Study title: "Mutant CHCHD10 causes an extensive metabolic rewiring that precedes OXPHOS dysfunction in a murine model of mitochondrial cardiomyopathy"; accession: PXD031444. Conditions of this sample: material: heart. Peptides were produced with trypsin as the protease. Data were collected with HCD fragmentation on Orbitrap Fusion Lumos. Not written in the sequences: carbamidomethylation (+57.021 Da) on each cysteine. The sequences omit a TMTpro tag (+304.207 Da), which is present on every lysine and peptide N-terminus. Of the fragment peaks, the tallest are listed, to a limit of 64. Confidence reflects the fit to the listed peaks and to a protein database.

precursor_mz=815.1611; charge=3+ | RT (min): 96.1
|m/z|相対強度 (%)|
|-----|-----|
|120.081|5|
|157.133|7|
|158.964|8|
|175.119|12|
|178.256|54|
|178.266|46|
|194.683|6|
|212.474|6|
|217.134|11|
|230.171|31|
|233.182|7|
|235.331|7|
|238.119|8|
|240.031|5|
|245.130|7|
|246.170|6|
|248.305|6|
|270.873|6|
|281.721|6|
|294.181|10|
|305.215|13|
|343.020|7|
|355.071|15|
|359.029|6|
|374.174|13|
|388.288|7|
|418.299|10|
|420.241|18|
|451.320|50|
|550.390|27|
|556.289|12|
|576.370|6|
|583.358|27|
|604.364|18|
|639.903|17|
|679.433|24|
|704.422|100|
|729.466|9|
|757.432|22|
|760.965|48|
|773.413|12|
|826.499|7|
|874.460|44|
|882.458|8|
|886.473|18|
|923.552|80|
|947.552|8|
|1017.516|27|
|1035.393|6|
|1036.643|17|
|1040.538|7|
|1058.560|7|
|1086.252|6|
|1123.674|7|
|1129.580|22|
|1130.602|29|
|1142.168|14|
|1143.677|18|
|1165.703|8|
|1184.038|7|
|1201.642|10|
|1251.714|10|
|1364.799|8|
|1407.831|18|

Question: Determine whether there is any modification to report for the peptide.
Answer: Nope.

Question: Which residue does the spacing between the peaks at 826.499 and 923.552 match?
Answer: The gap equals 97.053 and corresponds to proline (P), which has a residue mass of 97.053.

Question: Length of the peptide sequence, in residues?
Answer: Residues: 13.

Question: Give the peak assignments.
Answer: y1 (451.320); y2 (550.390); y3 (679.433); y4 (826.499); y5 (923.552); y6 (1036.643); b1 (420.241); b3 (604.364); b5 (1165.703); b5^2+ (583.358); b6^2+ (639.903); b7 (1407.831); b7^2+ (704.422); b8^2+ (760.965); b11^2+ (947.552); a3 (576.370); int. PF-CO (217.134); int. PF (245.130); int. PFE (374.174); imm(F) (120.081); intact tag (305.215)

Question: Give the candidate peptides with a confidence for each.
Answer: DALKELELPFEVK - almost certain, 99%

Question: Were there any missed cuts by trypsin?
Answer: The count is 1, after K4.